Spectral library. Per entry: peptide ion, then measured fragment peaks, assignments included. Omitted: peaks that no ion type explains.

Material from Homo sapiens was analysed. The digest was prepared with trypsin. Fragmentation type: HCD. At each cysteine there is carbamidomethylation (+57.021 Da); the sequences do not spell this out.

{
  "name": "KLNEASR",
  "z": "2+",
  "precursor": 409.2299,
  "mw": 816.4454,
  "peaks": [
  {"moz": 129.113, "y": 0.02, "ann": "imm(R)"},
  {"moz": 158.091, "y": 0.03, "ann": "y1-NH3"},
  {"moz": 175.118, "y": 0.10, "ann": "y1"},
  {"moz": 214.191, "y": 0.03, "ann": "a2"},
  {"moz": 216.097, "y": 0.01, "ann": "internal NE-CO"},
  {"moz": 224.175, "y": 0.05, "ann": "b2-H2O"},
  {"moz": 225.159, "y": 0.05, "ann": "b2-NH3"},
  {"moz": 228.133, "y": 0.02, "ann": "internal LN"},
  {"moz": 242.186, "y": 0.04, "ann": "b2"},
  {"moz": 244.092, "y": 0.05, "ann": "internal NE"},
  {"moz": 245.124, "y": 0.05, "ann": "y2-NH3"},
  {"moz": 262.150, "y": 0.04, "ann": "y2"},
  {"moz": 315.129, "y": 0.03, "ann": "internal NEA"},
  {"moz": 316.161, "y": 0.04, "ann": "y3-NH3"},
  {"moz": 333.188, "y": 0.19, "ann": "y3"},
  {"moz": 338.217, "y": 0.01, "ann": "b3-H2O"},
  {"moz": 339.204, "y": 0.01, "ann": "b3-NH3"},
  {"moz": 357.176, "y": 0.02, "ann": "internal LNE"},
  {"moz": 400.222, "y": 0.02, "ann": "parent-H2O++"},
  {"moz": 400.716, "y": 0.16, "ann": "parent-NH3++"},
  {"moz": 402.161, "y": 0.01, "ann": "internal NEAS"},
  {"moz": 428.213, "y": 0.01, "ann": "internal LNEA"},
  {"moz": 444.221, "y": 0.02, "ann": "y4-H2O"},
  {"moz": 462.230, "y": 0.15, "ann": "y4"},
  {"moz": 558.263, "y": 0.03, "ann": "y5-H2O"},
  {"moz": 559.248, "y": 0.11, "ann": "y5-NH3"},
  {"moz": 576.274, "y": 1.00, "ann": "y5"},
  {"moz": 626.320, "y": 0.01, "ann": "b6-NH3"},
  {"moz": 671.345, "y": 0.03, "ann": "y6-H2O"},
  {"moz": 672.335, "y": 0.05, "ann": "y6-NH3"},
  {"moz": 689.358, "y": 0.91, "ann": "y6"}
]
}
Confidence: very strong, 99%

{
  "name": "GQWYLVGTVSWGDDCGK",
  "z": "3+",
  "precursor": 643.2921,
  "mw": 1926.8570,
  "peaks": [
  {"moz": 129.102, "y": 0.10, "ann": "y1-H2O"},
  {"moz": 136.076, "y": 0.10, "ann": "imm(Y)"},
  {"moz": 141.066, "y": 0.07, "ann": "internal GT-H2O"},
  {"moz": 147.113, "y": 0.06, "ann": "y1"},
  {"moz": 159.076, "y": 0.06, "ann": "internal GT"},
  {"moz": 159.091, "y": 0.64, "ann": "imm(W)"},
  {"moz": 169.061, "y": 0.19, "ann": "b2-NH3"},
  {"moz": 186.087, "y": 0.39, "ann": "b2"},
  {"moz": 201.123, "y": 0.06, "ann": "internal TV"},
  {"moz": 204.135, "y": 0.06, "ann": "y2"},
  {"moz": 240.097, "y": 0.04, "ann": "y4++"},
  {"moz": 246.124, "y": 0.10, "ann": "internal SW-CO"},
  {"moz": 274.118, "y": 0.10, "ann": "internal SW"},
  {"moz": 277.155, "y": 0.09, "ann": "internal YL"},
  {"moz": 322.154, "y": 0.11, "ann": "internal WY-CO"},
  {"moz": 350.150, "y": 0.16, "ann": "internal WY"},
  {"moz": 364.165, "y": 0.21, "ann": "y3"},
  {"moz": 372.166, "y": 0.14, "ann": "b3"},
  {"moz": 410.652, "y": 0.11, "ann": "y7-NH3++"},
  {"moz": 419.163, "y": 0.04, "ann": "y7++"},
  {"moz": 463.237, "y": 0.07, "ann": "internal WYL"},
  {"moz": 479.189, "y": 0.15, "ann": "y4"},
  {"moz": 535.223, "y": 0.04, "ann": "b4"},
  {"moz": 594.218, "y": 0.12, "ann": "y5"},
  {"moz": 648.313, "y": 0.11, "ann": "b5"},
  {"moz": 651.238, "y": 1.00, "ann": "y6"},
  {"moz": 719.391, "y": 0.05, "ann": "a6"},
  {"moz": 747.383, "y": 0.09, "ann": "b6"},
  {"moz": 804.396, "y": 0.05, "ann": "b7"},
  {"moz": 837.317, "y": 0.44, "ann": "y7"},
  {"moz": 887.437, "y": 0.07, "ann": "b8-H2O"},
  {"moz": 905.445, "y": 0.05, "ann": "b8"},
  {"moz": 924.351, "y": 0.68, "ann": "y8"},
  {"moz": 1181.493, "y": 0.11, "ann": "y11"}
]
}
Confidence: very strong, 99%

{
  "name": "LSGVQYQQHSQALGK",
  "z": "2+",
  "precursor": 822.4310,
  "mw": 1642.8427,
  "peaks": [
  {"moz": 129.102, "y": 0.72, "ann": "y1-H2O"},
  {"moz": 147.113, "y": 0.41, "ann": "y1"},
  {"moz": 201.123, "y": 0.18, "ann": "b2"},
  {"moz": 204.134, "y": 1.00, "ann": "y2"},
  {"moz": 240.134, "y": 0.59, "ann": "b3-H2O"},
  {"moz": 244.128, "y": 0.23, "ann": "internal SGV"},
  {"moz": 258.144, "y": 0.32, "ann": "b3"},
  {"moz": 317.214, "y": 0.32, "ann": "y3"},
  {"moz": 372.188, "y": 0.27, "ann": "internal SGVQ"},
  {"moz": 388.252, "y": 0.26, "ann": "y4"},
  {"moz": 516.313, "y": 0.21, "ann": "y5"},
  {"moz": 603.341, "y": 0.35, "ann": "y6"},
  {"moz": 740.405, "y": 0.66, "ann": "y7"},
  {"moz": 851.432, "y": 0.18, "ann": "y8-NH3"},
  {"moz": 868.454, "y": 0.23, "ann": "y8"},
  {"moz": 979.490, "y": 0.24, "ann": "y9-NH3"},
  {"moz": 996.518, "y": 0.36, "ann": "y9"},
  {"moz": 1159.570, "y": 0.62, "ann": "y10"},
  {"moz": 1270.626, "y": 0.30, "ann": "y11-NH3"},
  {"moz": 1287.642, "y": 0.28, "ann": "y11"},
  {"moz": 1327.634, "y": 0.26, "ann": "b12"}
]
}
Confidence: very strong, 99%

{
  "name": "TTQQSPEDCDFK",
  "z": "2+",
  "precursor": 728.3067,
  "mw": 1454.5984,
  "peaks": [
  {"moz": 129.101, "y": 0.34, "ann": "y1-H2O"},
  {"moz": 130.085, "y": 0.19, "ann": "y1-NH3"},
  {"moz": 147.112, "y": 0.19, "ann": "y1"},
  {"moz": 185.092, "y": 0.24, "ann": "b2-H2O"},
  {"moz": 203.102, "y": 0.20, "ann": "b2"},
  {"moz": 294.181, "y": 0.29, "ann": "y2"},
  {"moz": 313.150, "y": 0.15, "ann": "b3-H2O"},
  {"moz": 409.212, "y": 0.10, "ann": "y3"},
  {"moz": 455.683, "y": 0.11, "ann": "y7++"},
  {"moz": 569.238, "y": 0.26, "ann": "y4"},
  {"moz": 617.187, "y": 0.21, "ann": "internal PEDCD"},
  {"moz": 618.251, "y": 0.23, "ann": "y10-H2O++"},
  {"moz": 684.266, "y": 0.19, "ann": "y5"},
  {"moz": 813.314, "y": 0.12, "ann": "y6"},
  {"moz": 910.362, "y": 1.00, "ann": "y7"},
  {"moz": 997.392, "y": 0.64, "ann": "y8"},
  {"moz": 1107.440, "y": 0.10, "ann": "y9-H2O"},
  {"moz": 1108.427, "y": 0.28, "ann": "y9-NH3"},
  {"moz": 1125.448, "y": 0.13, "ann": "y9"},
  {"moz": 1236.492, "y": 0.16, "ann": "y10-NH3"}
]
}
Confidence: very strong, 99%